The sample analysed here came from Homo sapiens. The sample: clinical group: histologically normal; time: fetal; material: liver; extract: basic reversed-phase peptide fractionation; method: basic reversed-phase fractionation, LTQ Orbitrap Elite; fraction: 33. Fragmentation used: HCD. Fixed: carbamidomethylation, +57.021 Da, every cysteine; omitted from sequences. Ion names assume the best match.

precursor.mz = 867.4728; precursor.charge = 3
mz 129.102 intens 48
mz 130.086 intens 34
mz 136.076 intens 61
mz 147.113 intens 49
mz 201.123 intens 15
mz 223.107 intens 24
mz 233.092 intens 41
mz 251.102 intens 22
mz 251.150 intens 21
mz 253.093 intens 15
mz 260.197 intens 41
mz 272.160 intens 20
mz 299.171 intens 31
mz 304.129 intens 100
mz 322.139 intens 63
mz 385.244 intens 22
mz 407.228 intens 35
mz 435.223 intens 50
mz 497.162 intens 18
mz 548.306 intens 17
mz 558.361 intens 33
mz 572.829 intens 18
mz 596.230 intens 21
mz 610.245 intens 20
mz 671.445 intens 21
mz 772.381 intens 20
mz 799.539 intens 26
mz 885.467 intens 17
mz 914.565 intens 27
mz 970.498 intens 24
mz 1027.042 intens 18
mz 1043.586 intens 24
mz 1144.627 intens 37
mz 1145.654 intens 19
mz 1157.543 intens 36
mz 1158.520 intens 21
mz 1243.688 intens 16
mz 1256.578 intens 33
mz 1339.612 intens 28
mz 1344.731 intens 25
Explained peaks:
- 147.113: y1 +K
- 260.197: y2 +I
- 558.361: y5 +NAL
- 671.445: y6 +I
- 799.539: y7 +K
- 914.565: y8 +D
- 572.829: y10 2+ +TE
- 970.498: y17 2+
- 1027.042: y18 2+ +L
- 251.102: b2 +YS
- 322.139: b3 +A
- 435.223: b4 +L
- 548.306: b5 +I
- 1157.543: b10
- 129.102: y1-H2O
- 130.086: y1-NH3
- 233.092: b2-H2O
- 304.129: b3-H2O
- 223.107: a2
- 407.228: a4
- 201.123: int VT
- 251.150: int LH
- 253.093: int HD
- 272.160: int SAL
- 299.171: int INA
- 385.244: int SALI
- 497.162: int HDDE
- 136.076: Y immonium
Sequences that fit:
1) YSALILHDDEVTVTEDKINALIK 99%
Molecular formula: C116H190N28O39 | Monoisotopic mass: 2599.3745 Da | Mass error: +8.5 ppm | Share of listed intensity explained: 77% | Protein: Large ribosomal subunit protein P1 (RPLP1, P05386) | Protein positions: 11-33 | Order not fixed by the main ion series: Y1-S2, H7-E10, V11-V13, T14-E15, N19-L21